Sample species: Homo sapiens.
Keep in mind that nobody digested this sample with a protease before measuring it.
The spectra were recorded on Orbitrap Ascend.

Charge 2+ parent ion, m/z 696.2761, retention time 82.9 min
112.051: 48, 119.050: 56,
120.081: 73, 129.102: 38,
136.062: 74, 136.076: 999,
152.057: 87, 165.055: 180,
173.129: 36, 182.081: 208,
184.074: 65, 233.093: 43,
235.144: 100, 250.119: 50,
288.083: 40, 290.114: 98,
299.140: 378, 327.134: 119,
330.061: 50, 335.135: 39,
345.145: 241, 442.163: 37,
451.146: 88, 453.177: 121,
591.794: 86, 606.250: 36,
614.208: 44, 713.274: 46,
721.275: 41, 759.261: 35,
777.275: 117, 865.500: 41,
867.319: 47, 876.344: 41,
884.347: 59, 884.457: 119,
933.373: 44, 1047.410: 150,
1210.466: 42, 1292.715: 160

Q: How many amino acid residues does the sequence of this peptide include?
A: Its length is 11 residues.

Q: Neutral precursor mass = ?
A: 1390.538 Da, i.e. (m/z − 1.00728) × 2.

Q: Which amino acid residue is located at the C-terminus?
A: Residue: tyrosine (Y).

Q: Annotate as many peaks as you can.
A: 136.076 = imm. Y, 299.140 = a2, 345.145 = y2, 182.081 = y1, 1047.410 = b9, 327.134 = b2, 451.146 = int. YDGD, 884.347 = b8, 867.319 = b8-NH3, 713.274 = b6, 614.208 = b5, 933.373 = y8-NH3, 1210.466 = b10, 876.344 = y7-NH3, 288.083 = int. DGD, 335.135 = int. GNY, 442.163 = b3

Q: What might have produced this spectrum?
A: YYDGDVGNYYY, fairly high or YYYDGDVGNYY, very low
The evidence is split between these peptides.

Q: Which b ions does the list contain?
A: b2, b3, b5, b6, b8, b9 and b10.